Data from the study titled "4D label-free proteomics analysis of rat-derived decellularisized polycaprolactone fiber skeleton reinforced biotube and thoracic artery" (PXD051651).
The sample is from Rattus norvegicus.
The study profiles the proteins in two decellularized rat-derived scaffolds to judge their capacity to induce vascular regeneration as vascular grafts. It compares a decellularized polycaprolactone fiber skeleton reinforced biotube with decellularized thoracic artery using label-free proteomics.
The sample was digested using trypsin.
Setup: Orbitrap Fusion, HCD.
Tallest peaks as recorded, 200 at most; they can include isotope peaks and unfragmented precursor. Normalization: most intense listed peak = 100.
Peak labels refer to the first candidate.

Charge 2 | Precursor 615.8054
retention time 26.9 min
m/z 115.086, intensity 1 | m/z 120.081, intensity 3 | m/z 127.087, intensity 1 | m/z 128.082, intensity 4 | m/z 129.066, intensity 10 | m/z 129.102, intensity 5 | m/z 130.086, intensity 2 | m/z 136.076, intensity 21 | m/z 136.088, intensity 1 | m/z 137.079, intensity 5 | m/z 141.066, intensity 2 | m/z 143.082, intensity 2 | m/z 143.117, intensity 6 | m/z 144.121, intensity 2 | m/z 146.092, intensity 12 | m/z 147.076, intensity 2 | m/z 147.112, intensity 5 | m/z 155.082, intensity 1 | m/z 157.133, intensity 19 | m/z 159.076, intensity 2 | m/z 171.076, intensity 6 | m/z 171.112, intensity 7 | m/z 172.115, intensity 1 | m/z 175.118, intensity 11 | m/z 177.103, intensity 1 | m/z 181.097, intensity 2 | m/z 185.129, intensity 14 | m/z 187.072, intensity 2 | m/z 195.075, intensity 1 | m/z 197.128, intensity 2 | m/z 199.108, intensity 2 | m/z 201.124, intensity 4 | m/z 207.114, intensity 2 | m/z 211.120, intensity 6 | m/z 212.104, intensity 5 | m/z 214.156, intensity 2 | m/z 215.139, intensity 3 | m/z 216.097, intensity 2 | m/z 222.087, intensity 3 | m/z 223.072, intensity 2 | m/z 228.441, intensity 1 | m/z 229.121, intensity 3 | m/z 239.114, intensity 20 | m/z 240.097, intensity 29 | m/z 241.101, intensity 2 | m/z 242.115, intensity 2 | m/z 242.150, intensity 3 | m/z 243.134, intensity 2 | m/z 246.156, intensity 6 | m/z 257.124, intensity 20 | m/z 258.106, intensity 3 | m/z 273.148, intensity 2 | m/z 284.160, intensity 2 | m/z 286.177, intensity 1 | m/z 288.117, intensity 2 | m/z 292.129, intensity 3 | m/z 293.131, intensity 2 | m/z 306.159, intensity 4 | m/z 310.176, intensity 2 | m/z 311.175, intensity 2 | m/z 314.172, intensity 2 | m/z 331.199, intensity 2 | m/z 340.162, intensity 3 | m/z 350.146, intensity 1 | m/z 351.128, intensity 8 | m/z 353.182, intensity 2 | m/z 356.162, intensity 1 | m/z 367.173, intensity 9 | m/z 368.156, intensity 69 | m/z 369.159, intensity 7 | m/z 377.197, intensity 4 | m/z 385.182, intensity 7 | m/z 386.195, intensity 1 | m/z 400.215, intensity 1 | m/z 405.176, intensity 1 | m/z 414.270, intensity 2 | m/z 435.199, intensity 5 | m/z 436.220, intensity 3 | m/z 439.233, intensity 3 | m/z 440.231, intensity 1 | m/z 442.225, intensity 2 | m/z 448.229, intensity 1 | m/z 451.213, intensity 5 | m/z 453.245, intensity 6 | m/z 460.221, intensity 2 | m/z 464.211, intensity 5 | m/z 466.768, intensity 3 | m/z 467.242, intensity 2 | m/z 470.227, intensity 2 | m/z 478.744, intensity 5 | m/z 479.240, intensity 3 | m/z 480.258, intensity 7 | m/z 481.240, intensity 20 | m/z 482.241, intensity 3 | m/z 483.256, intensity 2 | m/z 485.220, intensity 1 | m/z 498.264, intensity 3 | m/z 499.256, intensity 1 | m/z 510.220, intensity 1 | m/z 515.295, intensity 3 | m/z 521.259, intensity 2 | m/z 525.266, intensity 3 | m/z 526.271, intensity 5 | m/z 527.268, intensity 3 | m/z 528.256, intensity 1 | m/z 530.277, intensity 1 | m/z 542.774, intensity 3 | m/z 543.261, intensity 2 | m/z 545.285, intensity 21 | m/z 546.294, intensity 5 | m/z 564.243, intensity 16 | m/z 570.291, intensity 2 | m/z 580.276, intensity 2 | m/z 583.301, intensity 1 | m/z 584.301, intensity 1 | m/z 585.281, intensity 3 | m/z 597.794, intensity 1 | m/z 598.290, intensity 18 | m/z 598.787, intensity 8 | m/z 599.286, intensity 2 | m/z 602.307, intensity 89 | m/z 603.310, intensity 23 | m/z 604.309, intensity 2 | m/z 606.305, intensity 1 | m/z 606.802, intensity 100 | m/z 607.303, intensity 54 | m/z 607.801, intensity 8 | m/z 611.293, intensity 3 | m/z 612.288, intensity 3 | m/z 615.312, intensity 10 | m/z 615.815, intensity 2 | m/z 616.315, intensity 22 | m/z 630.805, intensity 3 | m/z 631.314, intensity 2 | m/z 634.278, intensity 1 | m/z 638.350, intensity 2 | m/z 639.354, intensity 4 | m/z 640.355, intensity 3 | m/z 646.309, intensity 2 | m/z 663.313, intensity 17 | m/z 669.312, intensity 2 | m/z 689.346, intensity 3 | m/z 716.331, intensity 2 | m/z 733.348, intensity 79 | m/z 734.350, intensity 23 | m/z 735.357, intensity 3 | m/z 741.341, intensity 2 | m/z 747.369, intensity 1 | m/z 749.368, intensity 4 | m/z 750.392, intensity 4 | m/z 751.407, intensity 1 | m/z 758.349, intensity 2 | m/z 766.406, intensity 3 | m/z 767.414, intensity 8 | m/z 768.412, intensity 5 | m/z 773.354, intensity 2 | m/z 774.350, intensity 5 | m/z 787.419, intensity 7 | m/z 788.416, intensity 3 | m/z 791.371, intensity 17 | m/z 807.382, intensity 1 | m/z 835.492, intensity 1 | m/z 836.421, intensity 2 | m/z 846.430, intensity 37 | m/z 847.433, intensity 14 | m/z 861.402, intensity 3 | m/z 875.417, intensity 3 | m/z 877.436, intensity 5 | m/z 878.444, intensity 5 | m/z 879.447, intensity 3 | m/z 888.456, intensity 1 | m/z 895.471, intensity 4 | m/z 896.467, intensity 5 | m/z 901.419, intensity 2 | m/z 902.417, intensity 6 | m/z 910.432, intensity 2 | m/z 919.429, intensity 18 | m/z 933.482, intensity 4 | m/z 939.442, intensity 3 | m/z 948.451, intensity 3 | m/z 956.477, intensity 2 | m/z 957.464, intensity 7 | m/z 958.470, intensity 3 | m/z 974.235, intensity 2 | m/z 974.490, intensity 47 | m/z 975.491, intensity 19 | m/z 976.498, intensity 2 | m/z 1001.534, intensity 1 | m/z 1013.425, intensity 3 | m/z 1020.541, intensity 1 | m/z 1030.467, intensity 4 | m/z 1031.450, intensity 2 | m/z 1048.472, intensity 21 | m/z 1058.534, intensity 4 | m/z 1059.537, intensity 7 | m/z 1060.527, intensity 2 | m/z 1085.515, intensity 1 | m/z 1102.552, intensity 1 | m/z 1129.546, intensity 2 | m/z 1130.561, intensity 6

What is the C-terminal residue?
R, arginine.

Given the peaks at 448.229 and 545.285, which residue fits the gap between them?
Gap of 97.056 observed, consistent with residue mass 97.053 for proline (P).

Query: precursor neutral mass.
Taking the proton mass 1.00728 off the m/z and then multiplying by 2 gives 1229.596 Da.

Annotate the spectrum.
175.118 y1, 246.156 y2, 377.197 y3, 448.229 y4, 545.285 y5, 273.148 y5^2+, 602.307 y6, 733.348 y7, 367.173 y7^2+, 846.430 y8, 974.490 y9, 1102.552 y10, 257.124 b2, 385.182 b3, 498.264 b4, 528.256 y5-17, 585.281 y6-17, 957.464 y9-17, 1085.515 y10-17, 543.261 y10-17^2+, 239.114 b2-18, 240.097 b2-17, 368.156 b3-17, 480.258 b4-18, 481.240 b4-17, 611.293 b5-18, 606.802 precursor-18^2+, 127.087 int(GP-28), 155.082 int(GP), 214.156 int(QL-28), 242.150 int(QL), 241.101 b2-17 M+1, 369.159 b3-17 M+1, 482.241 b4-17 M+1, 603.310 y6 M+1, 604.309 y6 M+2, 607.303 precursor-18^2+ M+1, 607.801 precursor-18^2+ M+2, 734.350 y7 M+1, 735.357 y7 M+2, 847.433 y8 M+1, 958.470 y9-17 M+1, 975.491 y9 M+1, 976.498 y9 M+2

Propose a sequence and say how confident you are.
1. QQQLMGPAMAR - 99%
Another precursor seems to contribute: ALEQQVEEMR, 2+, precursor 616.80. Ions: 185.129 b2, 306.159 y2, 314.172 b3, 435.199 y3, 442.225 b4, 564.243 y4, 570.291 b5, 663.313 y5, 791.371 y6, 919.429 y7, 1048.472 y8